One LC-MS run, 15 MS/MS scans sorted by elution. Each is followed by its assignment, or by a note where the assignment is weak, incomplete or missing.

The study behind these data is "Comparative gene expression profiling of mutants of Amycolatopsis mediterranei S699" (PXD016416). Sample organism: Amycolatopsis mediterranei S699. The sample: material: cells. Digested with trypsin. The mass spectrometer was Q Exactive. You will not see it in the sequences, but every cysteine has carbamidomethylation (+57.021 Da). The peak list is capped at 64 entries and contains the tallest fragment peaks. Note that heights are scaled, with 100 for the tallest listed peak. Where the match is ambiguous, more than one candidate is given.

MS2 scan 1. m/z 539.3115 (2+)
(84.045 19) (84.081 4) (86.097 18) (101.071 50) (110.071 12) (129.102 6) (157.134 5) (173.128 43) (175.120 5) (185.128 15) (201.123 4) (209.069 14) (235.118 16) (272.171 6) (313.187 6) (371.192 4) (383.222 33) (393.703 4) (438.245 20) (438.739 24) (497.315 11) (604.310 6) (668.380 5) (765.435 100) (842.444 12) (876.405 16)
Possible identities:
1) LAQPGNPKPR: very high
Molecular formula: C47H80N16O13
Matched intensity: 66%
Bond coverage: 6 of 9
Order taken from the database: L1-A2, G5-N6, P7-K8
Labelled peaks: 84.045: Q-NH3 immonium, 84.081: K-NH3 immonium, 86.097: L/I immonium, 101.071: Q immonium, 157.134: a2, 175.120: y1, 185.128: b2, 272.171: y2, 313.187: b3, 383.222: y7++, 438.739: y8-NH3++, 497.315: y4, 668.380: y6, 765.435: y7

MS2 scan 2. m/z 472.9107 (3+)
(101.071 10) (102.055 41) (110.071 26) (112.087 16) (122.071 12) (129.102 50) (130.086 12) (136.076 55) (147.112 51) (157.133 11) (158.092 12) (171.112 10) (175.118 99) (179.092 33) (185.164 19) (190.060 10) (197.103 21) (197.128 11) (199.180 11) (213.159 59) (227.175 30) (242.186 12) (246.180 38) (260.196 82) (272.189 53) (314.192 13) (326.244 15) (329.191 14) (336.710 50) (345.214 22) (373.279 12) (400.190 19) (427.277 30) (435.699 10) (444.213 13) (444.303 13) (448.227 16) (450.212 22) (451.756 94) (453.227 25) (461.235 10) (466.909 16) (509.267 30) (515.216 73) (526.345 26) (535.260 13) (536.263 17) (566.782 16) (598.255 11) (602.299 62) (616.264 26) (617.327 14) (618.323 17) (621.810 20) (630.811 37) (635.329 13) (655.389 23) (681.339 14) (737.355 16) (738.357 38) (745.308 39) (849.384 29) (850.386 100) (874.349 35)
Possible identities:
1) GRADDTEEVIRR: very high
Molecular formula: C56H97N21O22
Matched intensity: 50%
Bond coverage: 9 of 11
Order taken from the database: G1-R2, I10-R11
Labelled peaks: 102.055: E immonium, 112.087: R-NH3 immonium, 158.092: y1-NH3, 175.118: y1, 185.164: internal VI-CO, 197.103: b2-NH3, 213.159: internal VI, 272.189: y4++, 314.192: y2-NH3, 336.710: y5++, 400.190: b4, 427.277: y3-NH3, 444.303: y3, 451.756: y7++, 466.909: precursor-H2O+++, 509.267: y8++, 515.216: b5, 526.345: y4-NH3, 566.782: y9++, 598.255: b6-H2O, 602.299: y10++, 616.264: b6, 621.810: b11++, 655.389: y5-NH3, 745.308: b7, 874.349: b8

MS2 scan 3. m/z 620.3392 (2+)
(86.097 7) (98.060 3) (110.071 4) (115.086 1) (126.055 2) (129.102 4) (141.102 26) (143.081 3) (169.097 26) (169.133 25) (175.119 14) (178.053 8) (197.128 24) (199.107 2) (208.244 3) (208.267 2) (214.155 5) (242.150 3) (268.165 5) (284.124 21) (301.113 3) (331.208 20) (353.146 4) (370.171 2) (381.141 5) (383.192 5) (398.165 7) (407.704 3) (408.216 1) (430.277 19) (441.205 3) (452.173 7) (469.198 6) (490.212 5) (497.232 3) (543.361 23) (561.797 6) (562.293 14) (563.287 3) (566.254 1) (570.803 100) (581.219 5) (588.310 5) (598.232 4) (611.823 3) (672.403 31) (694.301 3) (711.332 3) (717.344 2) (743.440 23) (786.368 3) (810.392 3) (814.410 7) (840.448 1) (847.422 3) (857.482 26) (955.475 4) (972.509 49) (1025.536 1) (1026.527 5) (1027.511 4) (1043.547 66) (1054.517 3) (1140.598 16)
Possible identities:
1) VPADNAEIVGVR: very high
Molecular formula: C53H90N16O18
Matched intensity: 82%
Bond coverage: 10 of 11
Order taken from the database: G10-V11
Labelled peaks: 86.097: L/I immonium, 141.102: internal PA-CO, 169.097: internal PA, 169.133: a2, 175.119: y1, 197.128: b2, 268.165: b3, 284.124: internal PAD, 301.113: internal ADN, 331.208: y3, 383.192: b4, 398.165: internal PADN, 430.277: y4, 497.232: b5, 543.361: y5, 561.797: y11-H2O++, 562.293: y11-NH3++, 570.803: y11++, 611.823: precursor-NH3++, 672.403: y6, 743.440: y7, 810.392: b8, 857.482: y8, 955.475: y9-NH3, 972.509: y9, 1025.536: y10-H2O, 1026.527: y10-NH3, 1043.547: y10, 1140.598: y11

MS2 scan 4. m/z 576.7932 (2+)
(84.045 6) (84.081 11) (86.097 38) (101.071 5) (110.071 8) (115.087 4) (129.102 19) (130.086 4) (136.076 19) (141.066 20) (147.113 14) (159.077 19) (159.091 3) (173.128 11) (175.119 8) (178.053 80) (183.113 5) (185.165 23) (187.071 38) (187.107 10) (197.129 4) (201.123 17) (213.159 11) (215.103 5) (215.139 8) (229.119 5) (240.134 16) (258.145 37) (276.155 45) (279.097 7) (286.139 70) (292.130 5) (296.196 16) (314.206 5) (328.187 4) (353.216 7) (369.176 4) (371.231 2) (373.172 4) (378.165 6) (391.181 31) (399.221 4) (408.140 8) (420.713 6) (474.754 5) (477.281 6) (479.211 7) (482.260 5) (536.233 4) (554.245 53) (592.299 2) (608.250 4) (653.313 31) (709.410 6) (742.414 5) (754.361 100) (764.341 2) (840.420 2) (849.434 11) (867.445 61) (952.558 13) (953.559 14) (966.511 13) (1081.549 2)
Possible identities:
1) ADVLTVYDEK: very high
Molecular formula: C51H81N11O19
Matched intensity: 78%
Bond coverage: 9 of 9
Order taken from the database: none
Labelled peaks: 84.045: E-H2O immonium, 84.081: K-NH3 immonium, 86.097: L/I immonium, 129.102: y1-H2O, 130.086: y1-NH3, 136.076: Y immonium, 147.113: y1, 159.077: a2, 173.128: internal TV-CO, 183.113: internal TV-H2O, 185.165: internal VL-CO, 187.071: b2, 187.107: internal DV-CO, 197.129: internal LT-H2O, 201.123: internal TV, 213.159: internal VL, 215.103: internal DV, 215.139: internal LT, 258.145: a3, 276.155: y2, 279.097: internal YD, 286.139: b3, 296.196: internal VLT-H2O, 314.206: internal VLT, 328.187: internal DVL, 371.231: a4, 373.172: y3-H2O, 378.165: internal VYD, 391.181: y3, 399.221: b4, 408.140: internal YDE, 474.754: y8-H2O++, 479.211: internal TVYD, 482.260: b5-H2O, 536.233: y4-H2O, 554.245: y4, 653.313: y5, 754.361: y6, 849.434: y7-H2O, 867.445: y7, 966.511: y8, 1081.549: y9

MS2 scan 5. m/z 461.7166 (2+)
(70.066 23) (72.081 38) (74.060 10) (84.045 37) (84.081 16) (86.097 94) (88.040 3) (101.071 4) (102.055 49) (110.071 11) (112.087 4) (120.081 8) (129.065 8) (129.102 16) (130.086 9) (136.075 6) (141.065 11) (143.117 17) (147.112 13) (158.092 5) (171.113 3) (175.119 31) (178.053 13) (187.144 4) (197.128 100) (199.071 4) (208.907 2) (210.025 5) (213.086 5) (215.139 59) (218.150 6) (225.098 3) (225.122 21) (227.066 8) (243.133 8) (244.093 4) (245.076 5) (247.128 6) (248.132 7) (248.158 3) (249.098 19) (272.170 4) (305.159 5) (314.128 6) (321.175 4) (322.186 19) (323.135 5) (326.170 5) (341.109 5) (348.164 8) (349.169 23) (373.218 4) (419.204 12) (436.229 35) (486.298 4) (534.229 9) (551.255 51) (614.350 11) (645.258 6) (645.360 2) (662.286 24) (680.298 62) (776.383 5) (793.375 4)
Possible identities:
1) ELEDNFR: very high
Molecular formula: C39H59N11O15
Matched intensity: 55%
Bond coverage: 6 of 6
Order taken from the database: none
Labelled peaks: 84.045: E-H2O immonium, 86.097: L/I immonium, 88.040: D immonium, 102.055: a1, 112.087: R-NH3 immonium, 120.081: F immonium, 158.092: y1-NH3, 175.119: y1, 215.139: a2, 225.122: b2-H2O, 227.066: internal ED-H2O, 243.133: b2, 245.076: internal ED, 305.159: y2-NH3, 322.186: y2, 419.204: y3-NH3, 436.229: y3, 534.229: y4-NH3, 551.255: y4, 662.286: y5-H2O, 680.298: y5, 793.375: y6

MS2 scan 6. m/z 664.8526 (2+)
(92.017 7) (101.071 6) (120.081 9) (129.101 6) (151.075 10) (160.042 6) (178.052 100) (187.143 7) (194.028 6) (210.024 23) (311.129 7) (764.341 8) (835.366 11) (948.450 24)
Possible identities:
1) APLVLACDGVSAR: high
Molecular formula: C56H97N17O18S
Matched intensity: 19%
Bond coverage: 3 of 12
Order taken from the database: A1-V4, C7-R13
Labelled peaks: 764.341: y7, 835.366: y8, 948.450: y9

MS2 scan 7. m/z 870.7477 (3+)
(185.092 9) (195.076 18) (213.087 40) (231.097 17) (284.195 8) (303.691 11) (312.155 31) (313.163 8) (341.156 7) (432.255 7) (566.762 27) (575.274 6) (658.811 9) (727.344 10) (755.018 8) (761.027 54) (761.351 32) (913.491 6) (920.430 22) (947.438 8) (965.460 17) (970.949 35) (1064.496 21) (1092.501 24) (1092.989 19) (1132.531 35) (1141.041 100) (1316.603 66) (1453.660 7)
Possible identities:
1) ETVPGWTVWTHPSPGGESASDVSAR: high
Molecular formula: C114H168N32O39
Matched intensity: 75%
Bond coverage: 9 of 24
Order taken from the database: E1-T2, G5-W6, V8-T10, P12-S13, P14-D21, V22-R25
Labelled peaks: 185.092: internal PS, 213.087: b2-H2O, 231.097: b2, 312.155: b3-H2O, 432.255: y4, 566.762: y12++, 658.811: y14++, 727.344: y15++, 761.027: y22+++, 920.430: y18++, 970.949: y19++, 1092.501: y21++, 1132.531: y12, 1141.041: y22++, 1316.603: y14, 1453.660: y15

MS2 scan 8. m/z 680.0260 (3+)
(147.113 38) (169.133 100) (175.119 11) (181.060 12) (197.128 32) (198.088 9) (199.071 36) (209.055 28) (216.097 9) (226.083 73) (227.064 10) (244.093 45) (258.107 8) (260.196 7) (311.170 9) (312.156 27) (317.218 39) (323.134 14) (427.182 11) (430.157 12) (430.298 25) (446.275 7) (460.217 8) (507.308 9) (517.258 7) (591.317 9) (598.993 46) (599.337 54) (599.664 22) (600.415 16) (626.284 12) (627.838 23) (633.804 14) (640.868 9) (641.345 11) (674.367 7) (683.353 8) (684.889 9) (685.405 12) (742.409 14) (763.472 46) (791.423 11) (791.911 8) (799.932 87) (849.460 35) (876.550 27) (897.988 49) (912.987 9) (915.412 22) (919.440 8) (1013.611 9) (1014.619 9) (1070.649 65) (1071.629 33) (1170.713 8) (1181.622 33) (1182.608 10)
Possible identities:
1) ENPVDDAQVGHIYAVIGLK: very high
Molecular formula: C91H144N24O29
Matched intensity: 67%
Bond coverage: 13 of 18
Order taken from the database: E1-N2, D6-V9, A14-V15
Labelled peaks: 147.113: y1, 169.133: internal PV-CO, 197.128: internal PV, 216.097: a2, 226.083: b2-H2O, 227.064: b2-NH3, 244.093: b2, 260.196: y2, 311.170: internal NPV, 312.156: internal PVD, 317.218: y3, 323.134: b3-H2O, 427.182: internal PVDD, 430.157: internal DDAQ, 430.298: y4, 507.308: y9++, 598.993: y17+++, 600.415: y6, 640.868: y12-NH3++, 742.409: y14++, 763.472: y7, 791.423: y15-NH3++, 799.932: y15++, 849.460: y16++, 876.550: y8, 897.988: y17++, 1013.611: y9, 1014.619: y9 iso1, 1070.649: y10

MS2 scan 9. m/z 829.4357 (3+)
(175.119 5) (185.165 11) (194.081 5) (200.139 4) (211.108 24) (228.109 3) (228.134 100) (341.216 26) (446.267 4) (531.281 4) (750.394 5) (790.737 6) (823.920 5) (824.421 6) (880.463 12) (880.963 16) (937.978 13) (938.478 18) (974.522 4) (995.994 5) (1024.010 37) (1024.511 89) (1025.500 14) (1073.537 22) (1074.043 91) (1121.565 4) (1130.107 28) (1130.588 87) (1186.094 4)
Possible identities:
1) VQIVGDDLFVTNPDRLEEGITR: high
Molecular formula: C108H176N30O37
Matched intensity: 60%
Bond coverage: 9 of 21
Order taken from the database: V1-Q2, G5-D6, V10-E18, G19-T21
Labelled peaks: 175.119: y1, 200.139: a2, 211.108: b2-NH3, 228.134: b2, 341.216: b3, 446.267: y4, 750.394: y13++, 823.920: y14++, 824.421: y14++ iso1, 880.463: y15++, 880.963: y15++ iso1, 937.978: y16++, 938.478: y16++ iso1, 1024.010: y18++, 1024.511: y18++ iso1, 1073.537: y19++, 1121.565: y20-NH3++

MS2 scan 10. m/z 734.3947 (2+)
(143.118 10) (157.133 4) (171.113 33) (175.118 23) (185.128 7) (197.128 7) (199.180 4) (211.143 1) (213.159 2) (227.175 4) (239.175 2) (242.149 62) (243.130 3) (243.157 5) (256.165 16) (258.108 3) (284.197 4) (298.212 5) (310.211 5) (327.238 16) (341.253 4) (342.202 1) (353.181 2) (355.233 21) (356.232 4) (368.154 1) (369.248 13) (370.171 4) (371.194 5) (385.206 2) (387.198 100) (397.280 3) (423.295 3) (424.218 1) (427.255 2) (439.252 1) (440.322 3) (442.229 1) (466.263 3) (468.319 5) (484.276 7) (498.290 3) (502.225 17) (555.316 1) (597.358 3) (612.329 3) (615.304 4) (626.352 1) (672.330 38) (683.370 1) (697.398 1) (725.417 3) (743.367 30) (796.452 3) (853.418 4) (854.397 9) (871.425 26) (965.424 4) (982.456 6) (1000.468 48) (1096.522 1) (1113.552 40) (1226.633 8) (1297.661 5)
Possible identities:
1) VAALLEQAGIDPDR: very high
Molecular formula: C63H106N18O22
Matched intensity: 90%
Bond coverage: 11 of 13
Order taken from the database: V1-A2, P12-D13
Labelled peaks: 143.118: a2, 157.133: internal AL-CO, 171.113: b2, 175.118: y1, 185.128: internal AL, 199.180: internal LL-CO, 227.175: internal LL, 242.149: b3, 256.165: internal AAL, 258.108: internal EQ, 298.212: internal ALL, 327.238: a4, 353.181: internal LEQ-H2O, 355.233: b4, 369.248: internal AALL, 370.171: y3-NH3, 371.194: internal LEQ, 387.198: y3, 427.255: internal ALLE, 440.322: a5, 442.229: internal LEQA, 468.319: b5, 484.276: internal LLEQ, 502.225: y4, 597.358: b6, 615.304: y5, 672.330: y6, 725.417: b7, 743.367: y7, 796.452: b8, 853.418: y8-H2O, 854.397: y8-NH3, 871.425: y8, 982.456: y9-H2O, 1000.468: y9, 1096.522: y10-NH3, 1113.552: y10, 1226.633: y11, 1297.661: y12

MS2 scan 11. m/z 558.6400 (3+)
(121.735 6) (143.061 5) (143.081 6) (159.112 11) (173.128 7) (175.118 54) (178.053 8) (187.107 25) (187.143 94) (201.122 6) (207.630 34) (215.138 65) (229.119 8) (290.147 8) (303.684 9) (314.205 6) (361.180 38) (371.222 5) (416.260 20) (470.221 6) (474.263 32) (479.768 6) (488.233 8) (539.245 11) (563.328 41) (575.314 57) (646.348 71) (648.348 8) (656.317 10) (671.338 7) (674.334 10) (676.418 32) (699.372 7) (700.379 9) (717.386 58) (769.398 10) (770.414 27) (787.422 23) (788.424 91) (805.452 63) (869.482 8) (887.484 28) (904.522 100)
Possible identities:
1) VSITDSALVAAATLADR: very high
Molecular formula: C71H124N20O26
Matched intensity: 66%
Bond coverage: 11 of 16
Order taken from the database: V1-S2, I3-A7
Labelled peaks: 143.081: internal AA, 159.112: a2, 173.128: internal SI-CO, 175.118: y1, 187.107: b2, 187.143: internal IT-CO, 201.122: internal SI, 215.138: internal IT, 290.147: y2, 361.180: y3, 474.263: y4, 575.314: y5, 646.348: y6, 656.317: b7-H2O, 674.334: b7, 699.372: y7-H2O, 717.386: y7, 769.398: b8-H2O, 770.414: y8-H2O, 787.422: b8, 788.424: y8, 869.482: y9-H2O, 887.484: y9

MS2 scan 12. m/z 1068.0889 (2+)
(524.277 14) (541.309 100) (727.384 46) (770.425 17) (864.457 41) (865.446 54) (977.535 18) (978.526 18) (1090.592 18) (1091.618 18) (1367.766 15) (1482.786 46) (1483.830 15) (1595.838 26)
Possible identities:
1) LGLEQLDLYLIHWPTPAR: low
Labelled peaks: 524.277: b5-NH3, 541.309: b5, 727.384: y6, 864.457: y7, 977.535: y8

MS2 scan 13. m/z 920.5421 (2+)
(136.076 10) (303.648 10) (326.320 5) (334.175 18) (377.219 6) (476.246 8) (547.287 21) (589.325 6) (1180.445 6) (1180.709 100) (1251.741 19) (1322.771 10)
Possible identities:
1) LGYLAAAPAVVDALQLVR: low
Labelled peaks: 136.076: Y immonium, 334.175: b3, 589.325: b6, 1180.709: y11, 1251.741: y12, 1322.771: y13

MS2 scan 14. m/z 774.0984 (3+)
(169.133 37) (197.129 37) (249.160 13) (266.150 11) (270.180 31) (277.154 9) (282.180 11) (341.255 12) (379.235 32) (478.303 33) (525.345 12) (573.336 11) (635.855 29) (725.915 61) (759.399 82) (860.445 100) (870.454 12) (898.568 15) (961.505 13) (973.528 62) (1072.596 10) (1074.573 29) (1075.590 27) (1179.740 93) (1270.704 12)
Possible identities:
1) ASLDELAGLPPALVITGEADVLR: high
Molecular formula: C103H174N26O34
Matched intensity: 53%
Bond coverage: 6 of 22
Order taken from the database: A1-L9, P10-L13, G17-E18, A19-R23
Labelled peaks: 266.150: internal PPA, 282.180: internal PAL, 379.235: internal LPPA, 478.303: internal PPALV, 573.336: y5, 725.915: y14++, 759.399: y7, 860.445: y8, 870.454: b9, 973.528: y9, 1072.596: y10

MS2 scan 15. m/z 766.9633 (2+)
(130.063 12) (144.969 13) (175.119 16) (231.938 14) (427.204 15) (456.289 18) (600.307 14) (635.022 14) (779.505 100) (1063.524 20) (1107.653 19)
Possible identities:
1) LALQNDVPIIPIAR: high
Molecular formula: C70H121N19O19
Matched intensity: 60%
Bond coverage: 4 of 13
Order taken from the database: L1-Q4, N5-V7, P8-I10, P11-A13
Labelled peaks: 175.119: y1, 456.289: y4, 779.505: y7, 1107.653: y10